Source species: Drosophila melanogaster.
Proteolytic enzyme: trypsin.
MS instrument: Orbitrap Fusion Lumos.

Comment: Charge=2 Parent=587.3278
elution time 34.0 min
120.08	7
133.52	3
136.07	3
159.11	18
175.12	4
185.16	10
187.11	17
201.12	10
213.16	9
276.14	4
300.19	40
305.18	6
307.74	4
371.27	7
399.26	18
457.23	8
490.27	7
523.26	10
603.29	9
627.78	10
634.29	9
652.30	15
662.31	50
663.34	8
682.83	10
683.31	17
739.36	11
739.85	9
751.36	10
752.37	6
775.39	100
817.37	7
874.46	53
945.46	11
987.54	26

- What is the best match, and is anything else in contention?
  SVLVLGDNATGK (prob. 99%)

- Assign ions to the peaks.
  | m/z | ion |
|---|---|
| 159.11 | a2 |
| 185.16 | int. VL-CO |
| 187.11 | b2 |
| 213.16 | int. VL |
| 300.19 | b3 |
| 305.18 | y3 |
| 371.27 | a4 |
| 399.26 | b4 |
| 662.31 | y7 |
| 775.39 | y8 |
| 874.46 | y9 |
| 987.54 | y10 |

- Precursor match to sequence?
  That is an error of +0.8 ppm, since the calculated m/z is 587.3273.